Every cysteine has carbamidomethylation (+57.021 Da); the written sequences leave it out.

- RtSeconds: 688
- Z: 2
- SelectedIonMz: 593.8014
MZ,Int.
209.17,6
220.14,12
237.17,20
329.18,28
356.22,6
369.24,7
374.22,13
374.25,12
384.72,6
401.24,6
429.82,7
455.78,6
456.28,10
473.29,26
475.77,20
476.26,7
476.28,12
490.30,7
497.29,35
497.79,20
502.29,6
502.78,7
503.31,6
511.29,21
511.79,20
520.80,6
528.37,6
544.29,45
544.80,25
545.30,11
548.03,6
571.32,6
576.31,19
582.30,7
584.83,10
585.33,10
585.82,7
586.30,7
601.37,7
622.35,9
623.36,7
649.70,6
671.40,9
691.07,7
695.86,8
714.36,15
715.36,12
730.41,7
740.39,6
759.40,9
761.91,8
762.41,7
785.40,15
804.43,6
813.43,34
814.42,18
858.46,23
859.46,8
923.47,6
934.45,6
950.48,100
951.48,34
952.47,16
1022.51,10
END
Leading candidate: VHHVKEQYF [0.99]
Elemental formula: C56H79N15O14
Calculated monoisotopic mass: 1185.5931 Da
Error: -4.1 ppm
Bond coverage: 8 of 8
Taxon: Homo sapiens
Order not shown by the fragments: none
Peak labels: 209.17 -> a2 | 237.17 -> b2 | 329.18 -> y2 | 356.22 -> b3-H2O | 374.22 -> b3 | 473.29 -> b4 | 475.77 -> y7²⁺ | 511.29 -> b8²⁺ | 544.29 -> y8²⁺ | 584.83 -> precursor-H2O²⁺ | 601.37 -> b5 | 714.36 -> y5 | 730.41 -> b6 | 813.43 -> y6 | 814.42 -> y6 iso1 | 858.46 -> b7 | 859.46 -> b7 iso1 | 950.48 -> y7 | 951.48 -> y7 iso1

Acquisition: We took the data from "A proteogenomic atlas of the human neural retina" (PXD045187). Derived from Homo sapiens. Recorded for this sample: material: neural retina; clinical group: healthy (no visual impairment). Enzymatic digestion was performed using chymotrypsin. MS/MS acquired on timsTOF Pro 2. Low-resolution MS/MS; allow 0.5 m/z on fragment masses.